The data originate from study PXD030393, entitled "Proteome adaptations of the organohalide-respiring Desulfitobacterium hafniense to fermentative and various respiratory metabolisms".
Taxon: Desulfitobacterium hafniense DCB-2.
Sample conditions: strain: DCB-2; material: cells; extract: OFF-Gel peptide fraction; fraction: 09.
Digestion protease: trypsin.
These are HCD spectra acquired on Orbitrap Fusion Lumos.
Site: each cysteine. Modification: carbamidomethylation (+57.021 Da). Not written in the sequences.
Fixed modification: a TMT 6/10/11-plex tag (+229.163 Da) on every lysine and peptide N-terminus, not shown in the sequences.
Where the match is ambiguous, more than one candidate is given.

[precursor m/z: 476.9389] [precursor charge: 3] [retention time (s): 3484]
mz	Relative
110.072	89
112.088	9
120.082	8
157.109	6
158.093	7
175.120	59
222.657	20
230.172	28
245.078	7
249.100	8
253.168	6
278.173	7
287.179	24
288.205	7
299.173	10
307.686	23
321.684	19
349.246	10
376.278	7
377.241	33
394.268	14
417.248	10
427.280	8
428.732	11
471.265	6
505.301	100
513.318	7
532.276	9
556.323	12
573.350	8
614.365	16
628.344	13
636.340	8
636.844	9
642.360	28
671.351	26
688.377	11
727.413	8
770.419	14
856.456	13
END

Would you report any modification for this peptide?
Negative.

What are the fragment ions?
y1 +R: 175.120
y3^2+ +LR: 222.657
y4 +E: 573.350
y4^2+: 287.179
y5 +D: 688.377
b1 +F: 377.241
b2 +Q: 505.301
b3 +H: 642.360
b3^2+: 321.684
b5 +VD: 856.456
b5^2+: 428.732
y1-18: 157.109
y1-17: 158.093
y3-17: 427.280
y4-17: 556.323
y4-18^2+: 278.173
y5-17: 671.351
y6-17: 770.419
a1: 349.246
a3: 614.365
precursor-17^3+: 471.265
internal-DE: 245.078
immonium H: 110.072
immonium R-17: 112.088
immonium F: 120.082
tag ion: 230.172

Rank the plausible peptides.
FQHVDELRR - firm, 99%

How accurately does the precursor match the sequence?
The error is +7.9 ppm, given a calculated m/z of 476.9352.

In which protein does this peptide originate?
UDP-N-acetylglucosamine 1-carboxyvinyltransferase (murA, B8FT54), residues 333 to 341.